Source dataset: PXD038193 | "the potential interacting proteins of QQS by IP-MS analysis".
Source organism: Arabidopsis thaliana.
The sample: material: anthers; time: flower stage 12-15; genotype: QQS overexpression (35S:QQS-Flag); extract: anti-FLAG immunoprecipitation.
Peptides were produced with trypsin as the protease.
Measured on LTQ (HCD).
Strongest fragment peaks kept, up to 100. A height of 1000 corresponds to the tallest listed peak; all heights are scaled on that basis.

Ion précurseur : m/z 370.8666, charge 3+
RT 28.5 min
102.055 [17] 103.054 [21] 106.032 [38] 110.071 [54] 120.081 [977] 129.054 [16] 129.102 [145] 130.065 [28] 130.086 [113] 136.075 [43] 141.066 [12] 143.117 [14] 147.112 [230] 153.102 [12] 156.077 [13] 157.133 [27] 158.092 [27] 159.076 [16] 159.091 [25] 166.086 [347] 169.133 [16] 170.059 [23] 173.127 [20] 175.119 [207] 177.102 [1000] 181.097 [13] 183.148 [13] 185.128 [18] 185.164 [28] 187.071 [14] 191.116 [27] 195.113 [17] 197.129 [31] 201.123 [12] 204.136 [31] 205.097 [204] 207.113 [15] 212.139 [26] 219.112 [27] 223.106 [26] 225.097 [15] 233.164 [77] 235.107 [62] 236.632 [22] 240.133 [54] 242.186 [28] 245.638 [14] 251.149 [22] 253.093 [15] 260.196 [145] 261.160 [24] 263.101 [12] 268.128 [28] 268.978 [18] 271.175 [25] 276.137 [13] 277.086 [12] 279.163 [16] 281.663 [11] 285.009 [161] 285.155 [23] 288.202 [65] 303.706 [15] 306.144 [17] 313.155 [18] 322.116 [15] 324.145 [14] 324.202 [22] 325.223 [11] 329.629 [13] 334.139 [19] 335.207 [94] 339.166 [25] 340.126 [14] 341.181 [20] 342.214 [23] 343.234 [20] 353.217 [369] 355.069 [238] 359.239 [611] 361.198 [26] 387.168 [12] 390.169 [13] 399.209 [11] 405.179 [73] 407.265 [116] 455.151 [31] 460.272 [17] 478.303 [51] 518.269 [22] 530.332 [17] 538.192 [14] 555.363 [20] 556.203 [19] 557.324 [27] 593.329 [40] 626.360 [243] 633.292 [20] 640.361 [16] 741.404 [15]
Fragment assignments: 120.081 -> imm. F, 147.112 -> y1, 129.102 -> y1-18, 260.196 -> y2, 407.265 -> y3, 130.086 -> y1-17, 405.179 -> b3, 478.303 -> y4, 593.329 -> y5, 204.136 -> y3(2+), 242.186 -> y2-18, 212.139 -> b2-64, 518.269 -> b4, 633.292 -> b5, 341.181 -> b3-64, 334.139 -> internal-DAF, 102.055 -> imm. E, 276.137 -> b2, 390.169 -> internal-M[Oxidation]EL, 387.168 -> b3-18
Suggested sequence: KM[Oxidation]ELDAFLK
Chance of being right: 99%
Molecular formula: C50H83N11O15S; Calculated mass: 1109.5791 Da; Error: -1.0 ppm; Matched intensity: 29%; Bonds covered: 7 of 8; Precursor neutral mass: 1109.578 Da; Order not fixed by the main ion series: K1-M2